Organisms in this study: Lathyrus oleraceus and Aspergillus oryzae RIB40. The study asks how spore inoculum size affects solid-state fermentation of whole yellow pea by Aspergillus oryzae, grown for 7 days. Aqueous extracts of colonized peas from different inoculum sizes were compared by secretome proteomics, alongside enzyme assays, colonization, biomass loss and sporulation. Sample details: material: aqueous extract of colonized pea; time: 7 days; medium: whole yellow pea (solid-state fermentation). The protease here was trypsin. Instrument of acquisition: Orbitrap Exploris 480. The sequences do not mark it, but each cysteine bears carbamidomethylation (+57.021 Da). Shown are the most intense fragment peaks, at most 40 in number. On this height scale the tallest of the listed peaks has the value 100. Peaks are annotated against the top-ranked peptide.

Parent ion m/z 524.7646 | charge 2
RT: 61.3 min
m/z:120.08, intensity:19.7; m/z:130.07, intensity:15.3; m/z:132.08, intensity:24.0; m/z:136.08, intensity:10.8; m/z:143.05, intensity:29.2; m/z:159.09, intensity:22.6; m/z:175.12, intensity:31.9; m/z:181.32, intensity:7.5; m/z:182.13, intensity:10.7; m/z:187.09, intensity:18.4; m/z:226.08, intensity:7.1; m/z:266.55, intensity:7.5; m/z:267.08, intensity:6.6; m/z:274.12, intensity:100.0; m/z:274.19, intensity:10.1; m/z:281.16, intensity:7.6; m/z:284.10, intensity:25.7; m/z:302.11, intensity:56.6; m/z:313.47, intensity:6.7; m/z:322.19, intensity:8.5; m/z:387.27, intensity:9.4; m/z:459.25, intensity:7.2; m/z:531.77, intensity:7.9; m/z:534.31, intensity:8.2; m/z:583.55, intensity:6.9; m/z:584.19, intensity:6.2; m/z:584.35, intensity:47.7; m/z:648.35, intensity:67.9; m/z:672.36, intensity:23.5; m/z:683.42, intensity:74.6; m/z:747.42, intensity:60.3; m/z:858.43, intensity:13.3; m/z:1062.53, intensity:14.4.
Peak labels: 175.12 -> y1, 274.19 -> y2, 387.27 -> y3, 534.31 -> y4, 648.35 -> y5, 747.42 -> y6, 302.11 -> b2, 584.35 -> y5-CH4SO, 683.42 -> y6-CH4SO, 284.10 -> b2-H2O, 274.12 -> a2, 159.09 -> imm W
Rank 1: DWVNM[Oxidation]LVR, 99%
Modified residues: oxidation on M5
Bond coverage: 6 of 7
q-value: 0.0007
Protein: glucan endo-1,3-beta-D-glucosidase (AO090003000923, Q2UK76)
Observed mass: 1047.515 Da